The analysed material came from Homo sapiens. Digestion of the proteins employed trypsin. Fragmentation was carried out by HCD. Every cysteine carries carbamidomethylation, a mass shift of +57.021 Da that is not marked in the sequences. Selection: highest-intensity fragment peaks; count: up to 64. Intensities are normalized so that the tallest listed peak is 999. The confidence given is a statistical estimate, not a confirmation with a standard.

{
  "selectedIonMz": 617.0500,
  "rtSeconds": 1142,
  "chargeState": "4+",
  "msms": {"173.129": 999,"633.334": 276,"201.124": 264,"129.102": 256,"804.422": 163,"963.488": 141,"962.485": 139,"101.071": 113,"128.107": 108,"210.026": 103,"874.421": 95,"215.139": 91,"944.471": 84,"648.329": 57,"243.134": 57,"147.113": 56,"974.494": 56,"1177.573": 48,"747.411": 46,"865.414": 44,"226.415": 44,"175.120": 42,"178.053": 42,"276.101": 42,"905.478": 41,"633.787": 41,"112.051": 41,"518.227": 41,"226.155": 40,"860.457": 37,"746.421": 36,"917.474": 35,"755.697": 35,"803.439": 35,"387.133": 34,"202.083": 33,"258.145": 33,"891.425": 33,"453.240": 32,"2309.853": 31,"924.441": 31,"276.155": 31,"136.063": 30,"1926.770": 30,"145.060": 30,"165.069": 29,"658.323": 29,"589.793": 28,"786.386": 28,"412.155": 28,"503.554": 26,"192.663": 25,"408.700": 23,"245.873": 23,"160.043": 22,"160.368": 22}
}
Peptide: TVLEM[+15.9949]QPKETDSGAGTGVSREEK (confidence 90%)
Elemental formula: C100H169N29O41S; Monoisotopic mass: 2464.1751 Da; Protein match: Dynein axonemal heavy chain 17 (DNAH17, Q9UFH2); Location: 4174-4196; Order not shown by the fragments: T1-V2, L3-Q6, P7-D11, S12-A14, S19-E21
Labelled peaks:
- Q immonium, 101.07
- y(1)-18, 129.10
- int(SG), 145.06
- y(1), 147.11
- a(2), 173.13
- b(2), 201.12
- int(LE-28), 215.14
- int(PK), 226.16
- int(LE), 243.13
- y(2)-18, 258.15
- int(M[+15.9949]Q), 276.10
- y(2), 276.16
- y(8)^2, 453.24
- int(LEM[+15.9949]Q), 518.23
- y(5), 648.33
- y(6), 747.41
- y(21)^3, 755.70
- y(7), 804.42
- y(17)-18^2, 865.41
- y(17)^2, 874.42
- y(8), 905.48
- y(9)-18, 944.47
- y(9), 962.49
- y(9) 13C, 963.49
- y(12), 1177.57